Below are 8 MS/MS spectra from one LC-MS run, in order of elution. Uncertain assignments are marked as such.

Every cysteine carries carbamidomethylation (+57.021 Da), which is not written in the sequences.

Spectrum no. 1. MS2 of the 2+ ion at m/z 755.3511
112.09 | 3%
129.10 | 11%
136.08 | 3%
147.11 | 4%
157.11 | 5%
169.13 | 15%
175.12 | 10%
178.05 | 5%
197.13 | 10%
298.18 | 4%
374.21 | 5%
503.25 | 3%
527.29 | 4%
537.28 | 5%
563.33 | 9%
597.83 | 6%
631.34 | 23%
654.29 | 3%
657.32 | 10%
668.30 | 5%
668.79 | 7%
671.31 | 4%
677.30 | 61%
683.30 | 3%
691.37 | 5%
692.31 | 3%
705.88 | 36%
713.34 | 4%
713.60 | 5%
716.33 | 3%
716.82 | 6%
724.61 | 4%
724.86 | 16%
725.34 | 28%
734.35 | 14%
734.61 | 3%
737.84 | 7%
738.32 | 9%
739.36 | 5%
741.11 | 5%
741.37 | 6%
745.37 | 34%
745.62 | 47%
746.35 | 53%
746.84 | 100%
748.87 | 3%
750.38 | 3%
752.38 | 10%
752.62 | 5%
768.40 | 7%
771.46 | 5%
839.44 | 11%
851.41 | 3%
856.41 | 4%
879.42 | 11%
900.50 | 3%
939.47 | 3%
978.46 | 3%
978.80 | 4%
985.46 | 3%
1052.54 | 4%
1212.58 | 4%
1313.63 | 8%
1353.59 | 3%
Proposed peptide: RQLEEAEEEAQR and a sodium ion in place of a proton (+21.982 Da), position not fixed by the fragments (fairly confident, 90%)
Precursor neutral mass: 1508.688 Da
Fragment matches: 112.09 imm(R-NH3), 157.11 y1-H2O, 175.12 y1, 374.21 y3, 503.25 y4, 527.29 b4, 654.29 y5, 668.30 b11 2+, 668.79 y11-NH3 2+, 677.30 y11 2+, 746.35 parent-H2O 2+, 746.84 parent-NH3 2+, 856.41 b7, 1353.59 y11

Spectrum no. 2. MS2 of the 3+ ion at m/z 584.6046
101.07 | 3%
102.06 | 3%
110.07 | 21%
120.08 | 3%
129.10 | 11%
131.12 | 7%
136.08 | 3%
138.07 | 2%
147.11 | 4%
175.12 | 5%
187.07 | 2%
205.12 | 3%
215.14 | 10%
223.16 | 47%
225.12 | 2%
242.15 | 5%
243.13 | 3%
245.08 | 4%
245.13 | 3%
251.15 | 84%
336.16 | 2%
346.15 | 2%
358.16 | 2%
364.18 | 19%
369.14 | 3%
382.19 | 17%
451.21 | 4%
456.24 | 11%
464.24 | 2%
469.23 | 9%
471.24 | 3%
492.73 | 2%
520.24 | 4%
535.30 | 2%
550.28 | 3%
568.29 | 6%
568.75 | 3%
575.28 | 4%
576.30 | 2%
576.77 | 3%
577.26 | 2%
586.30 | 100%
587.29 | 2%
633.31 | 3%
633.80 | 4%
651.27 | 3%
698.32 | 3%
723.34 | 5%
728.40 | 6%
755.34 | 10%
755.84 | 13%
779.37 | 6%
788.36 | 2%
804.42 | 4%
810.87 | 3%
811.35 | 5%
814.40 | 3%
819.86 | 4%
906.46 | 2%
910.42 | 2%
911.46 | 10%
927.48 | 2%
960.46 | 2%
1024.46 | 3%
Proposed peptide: LQDEIQ[+0.9840]NMKEEM[+15.9949]AR (leaning, 80%); else LQDEIQN[+0.9840]MKEEM[+15.9949]AR (doubtful, 10%); else something unlisted (doubtful, 10%)
These differ only in where the modification sits.
Precursor neutral mass: 1750.792 Da
Fragment matches (first sequence): 101.07 imm(Q), 102.06 imm(E), 175.12 y1, 225.12 b2-NH3, 242.15 b2, 577.26 y9 2+, 633.80 y10 2+, 651.27 y5, 698.32 y11 2+, 755.84 y12 2+, 810.87 y13-H2O 2+, 811.35 y13-NH3 2+, 819.86 y13 2+, 910.42 y7, 960.46 y8-CH4SO, 1024.46 y8

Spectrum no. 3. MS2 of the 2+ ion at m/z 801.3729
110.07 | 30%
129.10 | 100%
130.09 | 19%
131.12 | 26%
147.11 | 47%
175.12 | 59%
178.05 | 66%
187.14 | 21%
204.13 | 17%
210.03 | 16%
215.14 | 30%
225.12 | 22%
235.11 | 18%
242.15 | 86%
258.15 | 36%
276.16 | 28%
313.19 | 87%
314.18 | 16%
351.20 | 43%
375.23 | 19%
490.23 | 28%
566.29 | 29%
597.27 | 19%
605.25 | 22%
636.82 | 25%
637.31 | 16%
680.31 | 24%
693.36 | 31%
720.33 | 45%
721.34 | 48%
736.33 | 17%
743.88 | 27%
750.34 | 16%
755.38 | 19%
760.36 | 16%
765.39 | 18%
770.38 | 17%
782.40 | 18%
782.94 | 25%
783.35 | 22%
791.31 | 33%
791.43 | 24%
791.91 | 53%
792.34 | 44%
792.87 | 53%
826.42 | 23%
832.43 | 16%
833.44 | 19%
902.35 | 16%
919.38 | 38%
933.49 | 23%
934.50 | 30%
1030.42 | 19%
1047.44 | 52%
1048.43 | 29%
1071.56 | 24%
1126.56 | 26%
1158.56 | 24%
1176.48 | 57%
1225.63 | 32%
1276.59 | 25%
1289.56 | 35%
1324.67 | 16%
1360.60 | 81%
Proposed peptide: IQALQ[+0.9840]QQADDAEDR (fairly confident, 95%)
Error: -1.0 ppm
Precursor neutral mass: 1600.731 Da
Residues whose order the peaks leave open: I1-Q2, A8-D9, A11-D13
Fragment matches: 175.12 y1, 225.12 b2-NH3, 242.15 b2, 313.19 b3, 490.23 y4, 605.25 y5, 791.31 y7, 792.87 parent-NH3 2+, 902.35 y8-NH3, 919.38 y8, 1030.42 y9-NH3, 1047.44 y9, 1176.48 y10, 1289.56 y11, 1360.60 y12

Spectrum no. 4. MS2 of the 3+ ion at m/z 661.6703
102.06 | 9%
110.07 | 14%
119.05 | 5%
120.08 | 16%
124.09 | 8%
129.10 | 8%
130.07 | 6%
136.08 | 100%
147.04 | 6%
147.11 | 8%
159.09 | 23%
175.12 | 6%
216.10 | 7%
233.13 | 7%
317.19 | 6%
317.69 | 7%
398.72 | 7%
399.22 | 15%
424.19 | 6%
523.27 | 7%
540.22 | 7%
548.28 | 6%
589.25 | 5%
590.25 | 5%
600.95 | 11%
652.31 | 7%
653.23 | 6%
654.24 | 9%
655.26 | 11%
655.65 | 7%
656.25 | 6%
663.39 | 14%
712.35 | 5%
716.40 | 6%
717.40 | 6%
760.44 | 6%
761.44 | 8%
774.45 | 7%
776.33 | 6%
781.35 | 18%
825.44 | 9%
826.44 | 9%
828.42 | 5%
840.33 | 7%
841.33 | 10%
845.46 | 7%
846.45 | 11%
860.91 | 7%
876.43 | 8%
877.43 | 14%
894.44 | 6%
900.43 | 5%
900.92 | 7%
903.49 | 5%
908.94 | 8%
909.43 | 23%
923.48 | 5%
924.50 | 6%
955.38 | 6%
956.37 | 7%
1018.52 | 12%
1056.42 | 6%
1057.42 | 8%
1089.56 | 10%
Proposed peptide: HSQAVEELADQ[+0.9840]LEQTKR (fairly confident, 95%)
Error: +9.4 ppm
Precursor neutral mass: 1981.989 Da
Residues whose order the peaks leave open: H1-A4, L12-K16
Fragment matches: 102.06 imm(E), 110.07 imm(H), 175.12 y1, 424.19 b4, 523.27 b5, 652.31 b6, 774.45 y6, 781.35 b7, 876.43 b8-H2O, 894.44 b8, 903.49 y7, 1018.52 y8, 1089.56 y9

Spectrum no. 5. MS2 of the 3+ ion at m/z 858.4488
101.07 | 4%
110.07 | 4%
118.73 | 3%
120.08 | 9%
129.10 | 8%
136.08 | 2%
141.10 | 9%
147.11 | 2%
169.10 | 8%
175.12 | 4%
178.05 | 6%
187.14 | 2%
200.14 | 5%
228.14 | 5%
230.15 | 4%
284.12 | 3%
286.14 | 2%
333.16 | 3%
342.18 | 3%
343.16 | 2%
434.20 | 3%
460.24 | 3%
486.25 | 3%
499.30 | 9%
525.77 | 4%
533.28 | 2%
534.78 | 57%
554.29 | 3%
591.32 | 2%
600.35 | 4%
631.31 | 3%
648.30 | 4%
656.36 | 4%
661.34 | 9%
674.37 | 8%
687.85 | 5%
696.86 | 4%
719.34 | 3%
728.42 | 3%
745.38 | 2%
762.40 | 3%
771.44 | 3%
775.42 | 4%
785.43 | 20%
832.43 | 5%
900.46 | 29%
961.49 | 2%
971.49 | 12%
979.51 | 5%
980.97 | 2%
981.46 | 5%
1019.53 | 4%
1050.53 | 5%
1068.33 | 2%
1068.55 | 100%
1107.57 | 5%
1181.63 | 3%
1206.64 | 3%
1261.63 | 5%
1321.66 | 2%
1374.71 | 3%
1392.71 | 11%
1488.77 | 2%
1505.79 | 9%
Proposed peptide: TKTETITGFQVDAIPAN[+0.9840]GQTPVQR (confident, 99%)
Error: +4.4 ppm
Precursor neutral mass: 2572.325 Da
Residues whose order the peaks leave open: T1-K2, T3-E4, T5-I6, G8-F9, G18-Q19, P21-Q23
Fragment matches: 101.07 imm(Q), 120.08 imm(F), 141.10 int. PA-CO, 169.10 int. PA, 175.12 y1, 200.14 int. QV-CO, 228.14 int. QV, 230.15 b2, 284.12 int. PAN[+0.9840], 286.14 int. VDA, 333.16 int. GFQ, 343.16 int. QVD, 434.20 int. TGFQ, 460.24 b4, 486.25 y9 2+, 499.30 y4, 525.77 y10-H2O 2+, 534.78 y10 2+, 554.29 b10 2+, 591.32 y11 2+, 600.35 y5, 656.36 b6-H2O, 661.34 b12 2+, 674.37 b6, 687.85 b13-H2O 2+, 696.86 b13 2+, 775.42 b7, 785.43 y7, 900.46 y8, 961.49 b9-H2O, 971.49 y9, 979.51 b9, 1050.53 y10-H2O, 1068.55 y10, 1107.57 b10, 1181.63 y11, 1206.64 b11, 1321.66 b12, 1374.71 b13-H2O, 1392.71 b13, 1488.77 b14-NH3, 1505.79 b14

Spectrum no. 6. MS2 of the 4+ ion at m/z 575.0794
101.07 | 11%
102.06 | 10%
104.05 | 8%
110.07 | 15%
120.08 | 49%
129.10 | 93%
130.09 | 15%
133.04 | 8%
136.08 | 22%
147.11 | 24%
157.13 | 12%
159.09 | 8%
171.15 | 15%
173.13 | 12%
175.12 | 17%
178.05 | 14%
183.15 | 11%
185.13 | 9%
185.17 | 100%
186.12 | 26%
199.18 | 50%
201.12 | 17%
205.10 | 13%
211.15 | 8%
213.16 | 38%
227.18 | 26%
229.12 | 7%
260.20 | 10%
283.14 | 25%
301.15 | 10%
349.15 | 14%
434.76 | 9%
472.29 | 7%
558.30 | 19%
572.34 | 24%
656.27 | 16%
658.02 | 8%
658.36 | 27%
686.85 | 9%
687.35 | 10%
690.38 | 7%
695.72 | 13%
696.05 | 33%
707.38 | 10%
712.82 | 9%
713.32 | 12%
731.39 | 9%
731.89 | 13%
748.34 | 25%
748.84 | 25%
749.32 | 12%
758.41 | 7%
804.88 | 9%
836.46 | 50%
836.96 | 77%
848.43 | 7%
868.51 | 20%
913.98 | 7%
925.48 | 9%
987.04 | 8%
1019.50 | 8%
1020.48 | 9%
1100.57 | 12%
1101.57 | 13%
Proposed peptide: LVIN[+0.9840]GKPITIFQERDPTNIK (fairly confident, 85%); else something unlisted (doubtful, 15%)
Error: +4.1 ppm
Precursor neutral mass: 2296.288 Da
Residues whose order the peaks leave open: L1-V2, N4-K6, P7-I8, T9-F11, Q12-D15, P16-N18
Fragment matches: 101.07 imm(Q), 102.06 imm(E), 120.08 imm(F), 129.10 y1-H2O, 130.09 y1-NH3, 147.11 y1, 185.17 a2, 213.16 b2, 260.20 y2, 301.15 int. N[+0.9840]GK, 572.34 y5, 658.02 y17 3+, 695.72 y18 3+, 731.39 y12 2+, 836.46 y14 2+, 836.96 y14 2+ 13C, 1100.57 y9

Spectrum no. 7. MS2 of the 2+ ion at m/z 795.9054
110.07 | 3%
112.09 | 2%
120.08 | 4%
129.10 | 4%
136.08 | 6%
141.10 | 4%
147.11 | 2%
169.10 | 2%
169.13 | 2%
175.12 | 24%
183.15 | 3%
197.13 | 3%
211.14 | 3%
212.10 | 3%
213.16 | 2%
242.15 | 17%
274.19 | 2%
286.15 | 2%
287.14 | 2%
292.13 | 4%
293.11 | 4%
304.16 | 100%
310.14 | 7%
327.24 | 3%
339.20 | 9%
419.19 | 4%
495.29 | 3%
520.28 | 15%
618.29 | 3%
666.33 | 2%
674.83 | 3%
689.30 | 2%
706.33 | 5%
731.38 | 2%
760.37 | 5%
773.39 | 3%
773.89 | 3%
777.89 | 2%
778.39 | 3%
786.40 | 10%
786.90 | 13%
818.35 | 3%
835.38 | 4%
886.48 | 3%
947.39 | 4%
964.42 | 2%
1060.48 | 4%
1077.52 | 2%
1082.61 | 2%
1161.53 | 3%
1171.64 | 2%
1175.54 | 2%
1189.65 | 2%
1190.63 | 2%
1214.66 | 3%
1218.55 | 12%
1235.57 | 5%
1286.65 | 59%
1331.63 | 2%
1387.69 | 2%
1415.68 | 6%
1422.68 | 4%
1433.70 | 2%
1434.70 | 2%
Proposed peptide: AGLLGTLEEMRDER picked at isotope +1 (confident, 99%)
Precursor neutral mass: 1589.796 Da (M+1 peak)
Residues whose order the peaks leave open: A1-G2, G5-L7, E9-R11
Fragment matches: 112.09 imm(R-NH3), 175.12 y1, 242.15 b3, 286.15 y2-H2O, 287.14 y2-NH3, 304.16 y2, 419.19 y3, 495.29 b6-H2O, 618.29 y10 2+, 674.83 y11 2+, 689.30 y5-NH3, 731.38 y12 2+, 786.40 parent-H2O 2+, 786.90 parent-NH3 2+, 818.35 y6-NH3, 835.38 y6, 947.39 y7-NH3, 964.42 y7, 1060.48 y8-NH3, 1161.53 y9-NH3, 1218.55 y10-NH3, 1235.57 y10, 1286.65 b12, 1331.63 y11-NH3, 1387.69 a13, 1415.68 b13

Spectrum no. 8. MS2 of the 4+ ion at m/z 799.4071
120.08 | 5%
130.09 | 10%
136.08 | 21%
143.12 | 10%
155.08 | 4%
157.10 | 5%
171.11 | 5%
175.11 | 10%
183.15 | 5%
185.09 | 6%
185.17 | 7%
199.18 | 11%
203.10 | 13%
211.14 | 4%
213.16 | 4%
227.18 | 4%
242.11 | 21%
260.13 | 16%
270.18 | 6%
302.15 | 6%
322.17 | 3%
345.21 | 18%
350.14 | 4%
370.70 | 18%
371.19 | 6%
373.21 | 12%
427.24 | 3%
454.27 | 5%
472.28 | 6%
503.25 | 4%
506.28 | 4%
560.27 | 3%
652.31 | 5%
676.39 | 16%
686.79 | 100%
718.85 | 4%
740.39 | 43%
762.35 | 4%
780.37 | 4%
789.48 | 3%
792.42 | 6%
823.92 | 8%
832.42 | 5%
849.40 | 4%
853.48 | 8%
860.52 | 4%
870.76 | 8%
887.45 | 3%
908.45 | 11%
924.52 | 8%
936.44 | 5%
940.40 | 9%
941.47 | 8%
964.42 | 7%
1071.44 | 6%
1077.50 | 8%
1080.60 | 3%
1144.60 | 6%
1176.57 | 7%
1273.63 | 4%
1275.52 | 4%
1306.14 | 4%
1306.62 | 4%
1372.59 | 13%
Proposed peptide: TTGIVLD[-18.0106]SGDGVTHNVPIYEGYALPHAIM[+15.9949]R (doubtful, 30%); else TTGIVLDSGD[-18.0106]GVTHNVPIYEGYALPHAIM[+15.9949]R (doubtful, 30%); else TTGIVLDS[-18.0106]GDGVTHNVPIYEGYALPHAIM[+15.9949]R (doubtful, 15%); else TTGIVLDSGDGVT[-18.0106]HNVPIYEGYALPHAIM[+15.9949]R (doubtful, 10%)
These differ only in where the modification sits.
Precursor neutral mass: 3193.599 Da
Fragment matches (first sequence): 136.08 imm(Y), 143.12 int. GI-CO, 157.10 int. GV, 171.11 int. GI, 175.11 a2, 183.15 int. PI-CO, 185.09 b2-H2O, 185.17 int. IV-CO, 203.10 b2, 211.14 int. PI, 213.16 int. IV, 242.11 b3-H2O, 260.13 b3, 270.18 int. GIV, 322.17 y5 2+, 345.21 a4, 350.14 int. YEG, 370.70 y6 2+, 373.21 b4, 427.24 y7 2+, 454.27 b5-H2O, 472.28 b5, 503.25 int. PIYE, 506.28 y4, 560.27 int. PIYEG, 676.39 y6-CH4SO, 718.85 y12 2+, 740.39 y6, 823.92 y14 2+, 853.48 y7, 870.76 y24 3+, 908.45 y25 3+, 924.52 y8, 941.47 b10, 1080.60 y10-CH4SO, 1144.60 y10, 1176.57 y21-NH3 2+

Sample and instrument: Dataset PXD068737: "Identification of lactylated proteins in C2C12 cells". Material from Mus musculus was analysed. Sample details: strain: C2C12; material: cells; treatment: lactate; dose: 50 mM; extract: anti-lactyl-lysine immunoprecipitation. Protease used: trypsin. Spectra were acquired by HCD fragmentation; the instrument was Orbitrap Exploris 480.